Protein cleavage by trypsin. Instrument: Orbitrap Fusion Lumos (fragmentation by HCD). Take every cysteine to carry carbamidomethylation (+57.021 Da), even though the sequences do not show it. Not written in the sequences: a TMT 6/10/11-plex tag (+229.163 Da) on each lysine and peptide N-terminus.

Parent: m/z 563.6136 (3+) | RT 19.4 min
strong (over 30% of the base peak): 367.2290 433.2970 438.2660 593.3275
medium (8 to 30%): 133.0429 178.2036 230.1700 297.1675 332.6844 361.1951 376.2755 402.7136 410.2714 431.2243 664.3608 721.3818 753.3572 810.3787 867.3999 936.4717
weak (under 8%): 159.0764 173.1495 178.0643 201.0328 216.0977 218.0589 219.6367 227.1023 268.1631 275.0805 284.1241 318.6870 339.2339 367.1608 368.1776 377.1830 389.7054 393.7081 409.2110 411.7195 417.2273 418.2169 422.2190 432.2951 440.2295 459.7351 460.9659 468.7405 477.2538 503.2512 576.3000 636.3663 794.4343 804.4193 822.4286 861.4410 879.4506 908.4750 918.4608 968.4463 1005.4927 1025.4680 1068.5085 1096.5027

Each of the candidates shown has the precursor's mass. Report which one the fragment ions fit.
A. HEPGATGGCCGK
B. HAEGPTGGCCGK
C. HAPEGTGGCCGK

C fits best. In terms of matched b and y ions, the counts are 19 for A, 21 for B and 25 for C.

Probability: 99%
Ion assignments: 438.2660 (b2+); 433.2970 (y2+); 593.3275 (y3+); 367.2290 (b1+); 867.3999 (y6+); 230.1700 (intact tag); 133.0429 (Imm-C(cam)); 664.3608 (b4+); 402.7136 (b6-H2O++); 376.2755 (y1+); 753.3572 (y4+); 810.3787 (y5+); 936.4717 (b8+); 721.3818 (b5+); 332.6844 (b4++); 361.1951 (b5++); 431.2243 (b7-H2O++); 410.2714 (a2+); 297.1675 (y3++); 440.2295 (b7++); 804.4193 (b6-H2O+); 339.2339 (a1+); 636.3663 (a4+); 879.4506 (b7+); 459.7351 (b8-H2O++); 794.4343 (a6+); 1025.4680 (y8+); 377.1830 (y4++); 468.7405 (b8++); 284.1241 (int. PEG); 918.4608 (b8-H2O+); 822.4286 (b6+); 227.1023 (int. PE); 268.1631 (b3++); 275.0805 (int. GGC); 1068.5085 (a9+); 216.0977 (int. GTG); 968.4463 (y7+); 219.6367 (b2++); 576.3000 (y3-NH3+); 411.7195 (b6++); 908.4750 (a8+); 218.0589 (int. GC); 861.4410 (b7-H2O+); 159.0764 (int. GT); 1096.5027 (b9+)